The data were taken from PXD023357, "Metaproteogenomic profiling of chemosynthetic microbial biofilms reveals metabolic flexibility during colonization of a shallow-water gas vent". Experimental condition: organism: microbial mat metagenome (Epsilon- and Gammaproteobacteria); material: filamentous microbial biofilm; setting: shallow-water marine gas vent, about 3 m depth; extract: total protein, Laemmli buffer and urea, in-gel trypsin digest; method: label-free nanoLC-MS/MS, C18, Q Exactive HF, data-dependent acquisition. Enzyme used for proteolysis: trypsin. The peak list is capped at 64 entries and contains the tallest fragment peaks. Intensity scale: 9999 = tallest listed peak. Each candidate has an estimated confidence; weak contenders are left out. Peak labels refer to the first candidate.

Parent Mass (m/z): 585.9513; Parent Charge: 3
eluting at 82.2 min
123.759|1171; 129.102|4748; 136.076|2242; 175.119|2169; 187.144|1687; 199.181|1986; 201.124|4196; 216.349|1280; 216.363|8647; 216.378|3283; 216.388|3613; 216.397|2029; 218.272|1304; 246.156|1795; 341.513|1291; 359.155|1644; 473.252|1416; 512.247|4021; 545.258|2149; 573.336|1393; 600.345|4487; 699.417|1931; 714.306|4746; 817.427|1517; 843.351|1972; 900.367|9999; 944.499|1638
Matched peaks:
175.12 → y1
512.25 → y4
714.31 → y6
843.35 → y7
900.37 → y8
545.26 → b6
136.08 → imm Y
Candidate peptides:
* TTDGAVVIVGESDSYSR (very likely, 90%)
Mods: none
Chemical formula: C73H118N20O30
Calculated monoisotopic mass: 1754.8323 Da
Mass error: -0.1 ppm
Bond coverage: 6 of 16
Observed mass: 1754.832 Da